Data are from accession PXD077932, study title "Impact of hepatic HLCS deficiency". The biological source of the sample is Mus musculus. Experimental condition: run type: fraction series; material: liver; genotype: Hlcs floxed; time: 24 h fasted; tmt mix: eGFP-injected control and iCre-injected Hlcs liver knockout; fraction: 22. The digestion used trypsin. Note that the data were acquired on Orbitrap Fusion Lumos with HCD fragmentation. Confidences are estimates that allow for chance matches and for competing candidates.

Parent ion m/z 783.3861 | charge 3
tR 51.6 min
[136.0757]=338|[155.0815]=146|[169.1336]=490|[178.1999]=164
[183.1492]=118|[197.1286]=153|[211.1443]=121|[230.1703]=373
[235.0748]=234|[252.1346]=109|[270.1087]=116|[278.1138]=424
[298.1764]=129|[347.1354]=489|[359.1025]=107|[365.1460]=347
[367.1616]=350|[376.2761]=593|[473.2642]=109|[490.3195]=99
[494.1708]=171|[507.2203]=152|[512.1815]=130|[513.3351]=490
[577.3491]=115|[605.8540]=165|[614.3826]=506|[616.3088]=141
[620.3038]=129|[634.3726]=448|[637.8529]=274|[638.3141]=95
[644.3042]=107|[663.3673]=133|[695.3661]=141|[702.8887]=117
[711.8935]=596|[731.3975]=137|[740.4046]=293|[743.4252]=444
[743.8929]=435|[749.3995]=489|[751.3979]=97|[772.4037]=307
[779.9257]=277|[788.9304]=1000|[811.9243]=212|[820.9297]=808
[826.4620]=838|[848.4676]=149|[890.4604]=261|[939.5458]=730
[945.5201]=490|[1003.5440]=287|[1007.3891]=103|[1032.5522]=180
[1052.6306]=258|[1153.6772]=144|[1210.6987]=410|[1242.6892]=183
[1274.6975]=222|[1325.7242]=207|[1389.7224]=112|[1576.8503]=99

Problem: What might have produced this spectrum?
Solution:
* EPAC[Carbamidomethyl]TYGNNVPLSPVDGSNK[TMT6plex] | 99%

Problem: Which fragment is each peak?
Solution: 136.0757: Y immonium | 230.1703: cleaved tag | 376.2761: y1 | 473.2642: y7(2+) | 490.3195: y2 | 577.3491: y3 | 634.3726: y4 | 749.3995: y5 | 848.4676: y6 | 945.5201: y7 | 1007.3891: b9 | 1032.5522: y8 | 1242.6892: y10

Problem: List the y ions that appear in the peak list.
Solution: y1, y2, y3, y4, y5, y6, y7, y8 and y10.